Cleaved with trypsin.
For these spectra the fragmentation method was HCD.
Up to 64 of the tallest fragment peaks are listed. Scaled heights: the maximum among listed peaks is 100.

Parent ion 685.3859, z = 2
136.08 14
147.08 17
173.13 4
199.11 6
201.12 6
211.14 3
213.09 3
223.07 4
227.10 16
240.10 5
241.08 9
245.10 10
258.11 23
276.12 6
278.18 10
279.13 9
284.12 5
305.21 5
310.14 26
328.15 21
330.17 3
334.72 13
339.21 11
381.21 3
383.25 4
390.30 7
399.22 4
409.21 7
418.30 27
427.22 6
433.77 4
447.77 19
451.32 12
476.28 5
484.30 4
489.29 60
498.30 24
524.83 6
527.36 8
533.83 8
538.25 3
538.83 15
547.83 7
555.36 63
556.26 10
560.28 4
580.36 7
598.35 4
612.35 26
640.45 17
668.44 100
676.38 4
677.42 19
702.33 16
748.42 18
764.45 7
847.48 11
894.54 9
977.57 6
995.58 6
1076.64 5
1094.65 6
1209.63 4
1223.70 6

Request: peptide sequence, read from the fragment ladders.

Precursor at m/z 685.3859 and 2+, hence neutral mass 1368.757 Da.

y ions: C-terminus first, starting mass water plus a proton (19.018):
y1 147.08: +128.06 = Q
y2 276.12: +129.04 = E
y(n) 702.33: +426.21 = an open gap
From the last y ion to the intact peptide (MH+): 667.43 = an open gap

b ions read from the N-terminal end; the starting point is a proton (1.007):
b1 418.30: +417.29 = L/I with the terminal +304.21
b2 555.36: +137.06 = H
b3 668.44: +113.08 = L/I
b5 894.54: +226.10 = a gap, perhaps E + P
b6 995.58: +101.04 = T
b7 1094.65: +99.07 = V
b8 1223.70: +129.05 = E
Step from the last b ion to MH+ less water: 128.05 = Q

Sequence with mass gaps: [TMTpro]-LHL{226.10}TVEQ. L stands for leucine or isoleucine, which have the same mass.

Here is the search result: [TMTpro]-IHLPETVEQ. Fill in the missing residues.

PE weighs 226.095, for the gap of 226.10.
Calculated mass 1368.757 Da; observed 1368.757 Da.

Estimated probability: 0.99
What each peak is: 147.08 y1, 276.12 y2, 702.33 y6, 418.30 b1, 555.36 b2, 668.44 b3, 383.25 b4++, 894.54 b5, 447.77 b5++, 995.58 b6, 498.30 b6++, 1094.65 b7, 547.83 b7++, 1223.70 b8, 612.35 b8++, 258.11 y2-H2O, 977.57 b6-H2O, 489.29 b6-H2O++, 1076.64 b7-H2O, 538.83 b7-H2O++, 390.30 a1, 527.36 a2, 640.45 a3, 676.38 precursor-H2O++, 173.13 internal TV-CO, 199.11 internal PE-CO, 201.12 internal TV, 211.14 internal LP, 227.10 internal PE, 310.14 internal PET-H2O, 328.15 internal PET, 330.17 internal ETV, 427.22 internal PETV, 556.26 internal PETVE, 305.21 intact tag